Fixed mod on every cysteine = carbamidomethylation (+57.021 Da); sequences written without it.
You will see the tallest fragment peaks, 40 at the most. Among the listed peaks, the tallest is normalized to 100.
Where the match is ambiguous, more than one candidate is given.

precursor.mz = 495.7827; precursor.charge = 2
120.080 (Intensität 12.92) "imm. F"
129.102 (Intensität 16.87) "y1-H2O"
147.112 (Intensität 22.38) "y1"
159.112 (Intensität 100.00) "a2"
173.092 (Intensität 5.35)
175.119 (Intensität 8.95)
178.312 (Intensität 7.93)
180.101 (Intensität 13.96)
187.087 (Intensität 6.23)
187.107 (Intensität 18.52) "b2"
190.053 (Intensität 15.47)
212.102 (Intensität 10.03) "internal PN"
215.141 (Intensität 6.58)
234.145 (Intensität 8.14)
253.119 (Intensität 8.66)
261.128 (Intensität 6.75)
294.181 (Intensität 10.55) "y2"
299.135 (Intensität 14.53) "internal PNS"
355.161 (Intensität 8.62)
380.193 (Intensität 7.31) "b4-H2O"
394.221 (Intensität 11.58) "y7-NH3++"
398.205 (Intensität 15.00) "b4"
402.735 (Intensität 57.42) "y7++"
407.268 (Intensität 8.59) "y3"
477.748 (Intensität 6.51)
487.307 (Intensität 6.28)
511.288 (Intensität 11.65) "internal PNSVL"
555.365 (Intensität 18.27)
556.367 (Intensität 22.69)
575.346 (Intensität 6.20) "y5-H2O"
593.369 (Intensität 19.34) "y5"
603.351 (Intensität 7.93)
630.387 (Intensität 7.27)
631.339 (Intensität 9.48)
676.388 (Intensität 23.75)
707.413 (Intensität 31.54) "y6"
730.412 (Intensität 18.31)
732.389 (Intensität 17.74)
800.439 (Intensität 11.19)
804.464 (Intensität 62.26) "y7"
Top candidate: SVPNSVLFK
Reliability: very strong, 99%
Modifications: none
Monoisotopic mass: 989.5546 Da
Precursor error: -3.8 ppm
Bond coverage: 6 of 8
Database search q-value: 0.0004
Source protein: At4g31130 (At4g31130, Q9M089)
Residues: 82-90
Residues whose order the peaks leave open: S1-V2, S5-V6

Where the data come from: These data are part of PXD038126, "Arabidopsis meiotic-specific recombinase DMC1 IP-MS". The sample originates from Arabidopsis thaliana. The study searched for regulators of the meiotic recombinase DMC1 stability in Arabidopsis by anti-FLAG immunoprecipitation-mass spectrometry of DMC1-FLAG transgenic plants, with empty-vector (FLAG) plants used to remove background interactors. Candidate interactors were analysed for GO enrichment and DMC1 ubiquitination sites were mapped. Sample conditions: treatment: anti-FLAG immunoprecipitation. Digestion of the proteins employed trypsin. Measured on Orbitrap Fusion Lumos (HCD).